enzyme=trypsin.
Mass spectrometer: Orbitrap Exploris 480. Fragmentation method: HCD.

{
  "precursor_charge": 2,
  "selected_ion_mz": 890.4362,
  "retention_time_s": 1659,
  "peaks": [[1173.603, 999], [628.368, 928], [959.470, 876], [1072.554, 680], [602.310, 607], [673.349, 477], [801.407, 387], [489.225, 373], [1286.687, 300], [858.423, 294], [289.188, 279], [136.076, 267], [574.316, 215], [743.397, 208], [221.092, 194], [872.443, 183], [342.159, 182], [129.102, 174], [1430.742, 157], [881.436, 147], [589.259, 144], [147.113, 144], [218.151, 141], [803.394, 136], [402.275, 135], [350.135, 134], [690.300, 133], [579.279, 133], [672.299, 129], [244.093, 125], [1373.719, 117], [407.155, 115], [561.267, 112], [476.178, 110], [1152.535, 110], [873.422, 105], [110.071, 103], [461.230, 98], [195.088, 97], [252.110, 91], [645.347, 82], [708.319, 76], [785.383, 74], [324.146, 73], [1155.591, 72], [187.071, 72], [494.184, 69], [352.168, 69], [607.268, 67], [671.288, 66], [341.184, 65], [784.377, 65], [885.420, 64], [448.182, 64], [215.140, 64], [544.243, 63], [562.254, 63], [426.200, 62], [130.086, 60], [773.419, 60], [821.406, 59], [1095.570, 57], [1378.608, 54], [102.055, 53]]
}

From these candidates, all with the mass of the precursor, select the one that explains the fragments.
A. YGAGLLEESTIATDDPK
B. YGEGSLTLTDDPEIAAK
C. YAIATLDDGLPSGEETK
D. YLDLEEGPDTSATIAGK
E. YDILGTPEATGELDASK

Chosen: B (YGEGSLTLTDDPEIAAK). Totals of matched b and y ions: 2 for A, 20 for B, 1 for C, 1 for D and 1 for E.

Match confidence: 99%
Peak labels: 147.11 (y1) | 218.15 (y2) | 289.19 (y3) | 402.28 (y4) | 628.37 (y6) | 743.40 (y7) | 858.42 (y8) | 959.47 (y9) | 1072.55 (y10) | 1173.60 (y11) | 1286.69 (y12) | 1373.72 (y13) | 1430.74 (y14) | 221.09 (b2) | 350.14 (b3) | 407.16 (b4) | 607.27 (b6) | 708.32 (b7) | 821.41 (b8) | 1378.61 (b13) | 129.10 (y1-18) | 130.09 (y1-17) | 1155.59 (y11-18) | 476.18 (b5-18) | 589.26 (b6-18) | 803.39 (b8-18) | 579.28 (a6) | 881.44 (prec-18^2+) | 187.07 (int. GE) | 215.14 (int. LT) | 244.09 (int. GEG) | 102.06 (immonium E) | 136.08 (immonium Y)